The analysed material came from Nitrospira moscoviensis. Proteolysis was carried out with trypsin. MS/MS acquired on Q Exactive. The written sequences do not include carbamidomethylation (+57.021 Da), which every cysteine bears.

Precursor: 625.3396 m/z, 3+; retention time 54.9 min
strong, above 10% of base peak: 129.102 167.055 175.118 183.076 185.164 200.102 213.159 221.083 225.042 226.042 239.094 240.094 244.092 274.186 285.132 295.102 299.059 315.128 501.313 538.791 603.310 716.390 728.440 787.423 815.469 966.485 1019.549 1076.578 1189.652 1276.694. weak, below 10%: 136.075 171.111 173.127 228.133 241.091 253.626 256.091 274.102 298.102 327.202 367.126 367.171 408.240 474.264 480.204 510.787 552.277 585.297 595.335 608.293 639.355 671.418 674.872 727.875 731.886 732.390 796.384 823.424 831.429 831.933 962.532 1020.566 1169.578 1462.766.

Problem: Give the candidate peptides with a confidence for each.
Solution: IVAQDASLGGFSGGLPTKR [99%]

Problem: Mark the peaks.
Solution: 175.118 = y1; 501.313 = y4; 671.418 = y6; 728.440 = y7; 815.469 = y8; 408.240 = y8 2+; 962.532 = y9; 1019.549 = y10; 1076.578 = y11; 538.791 = y11 2+; 1189.652 = y12; 595.335 = y12 2+; 1276.694 = y13; 1462.766 = y15; 731.886 = y15 2+; 831.429 = y17 2+; 213.159 = b2; 327.202 = y6-H2O 2+; 185.164 = a2; 171.111 = int(VA); 200.102 = int(AQ); 228.133 = int(LGG); 244.092 = int(QD); 256.091 = int(DAS-H2O); 274.102 = int(DAS); 315.128 = int(AQD); 732.390 = y15 2+ isotope; 831.933 = y17 2+ isotope
Likely co-fragmented peptide: ATIHWVSASHAIEAEVR, 3+, precursor 626.32. Ions: 274.186 = y2; 474.264 = y4; 603.310 = y5; 716.390 = y6; 787.423 = y7; 1169.578 = y11